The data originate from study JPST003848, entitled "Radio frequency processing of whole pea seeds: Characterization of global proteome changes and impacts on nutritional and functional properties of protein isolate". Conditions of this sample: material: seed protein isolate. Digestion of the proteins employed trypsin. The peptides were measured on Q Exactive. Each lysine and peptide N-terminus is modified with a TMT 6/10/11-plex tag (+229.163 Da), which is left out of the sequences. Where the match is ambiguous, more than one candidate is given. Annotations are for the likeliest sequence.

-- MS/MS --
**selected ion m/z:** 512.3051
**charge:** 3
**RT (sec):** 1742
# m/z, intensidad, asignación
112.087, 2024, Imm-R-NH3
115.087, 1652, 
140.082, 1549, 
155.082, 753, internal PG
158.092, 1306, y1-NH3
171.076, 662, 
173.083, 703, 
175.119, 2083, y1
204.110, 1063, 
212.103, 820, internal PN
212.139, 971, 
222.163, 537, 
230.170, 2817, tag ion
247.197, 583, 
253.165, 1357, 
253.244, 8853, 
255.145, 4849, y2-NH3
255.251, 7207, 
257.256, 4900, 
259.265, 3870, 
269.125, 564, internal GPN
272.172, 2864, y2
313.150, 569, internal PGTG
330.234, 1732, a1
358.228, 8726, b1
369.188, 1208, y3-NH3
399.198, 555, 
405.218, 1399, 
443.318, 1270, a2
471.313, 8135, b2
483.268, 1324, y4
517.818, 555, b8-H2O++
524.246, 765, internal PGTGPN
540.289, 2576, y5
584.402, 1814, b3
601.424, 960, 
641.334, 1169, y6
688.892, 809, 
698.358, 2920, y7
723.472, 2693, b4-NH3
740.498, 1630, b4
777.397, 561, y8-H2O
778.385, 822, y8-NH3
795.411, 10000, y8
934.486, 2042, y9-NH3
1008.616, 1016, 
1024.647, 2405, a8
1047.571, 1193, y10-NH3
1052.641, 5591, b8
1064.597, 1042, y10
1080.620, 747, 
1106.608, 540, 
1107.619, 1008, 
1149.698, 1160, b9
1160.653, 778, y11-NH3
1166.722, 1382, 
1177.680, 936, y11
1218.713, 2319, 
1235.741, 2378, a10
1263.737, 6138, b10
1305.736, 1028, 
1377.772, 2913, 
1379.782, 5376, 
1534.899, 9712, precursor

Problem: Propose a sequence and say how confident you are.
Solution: QIIRPGTGPNPR
Estimated confidence: near certain, 99%
Not ruled out: none found

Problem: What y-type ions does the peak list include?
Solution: y1, y2, y4, y5, y6, y7, y8, y10 and y11.

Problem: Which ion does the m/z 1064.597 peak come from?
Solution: What appears at m/z 1064.597 is y10, namely the last 10 residues (IRPGTGPNPR), charge 1+.

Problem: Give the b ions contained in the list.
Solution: b1, b2, b3, b4, b8, b9 and b10.

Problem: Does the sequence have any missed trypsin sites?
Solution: None were missed.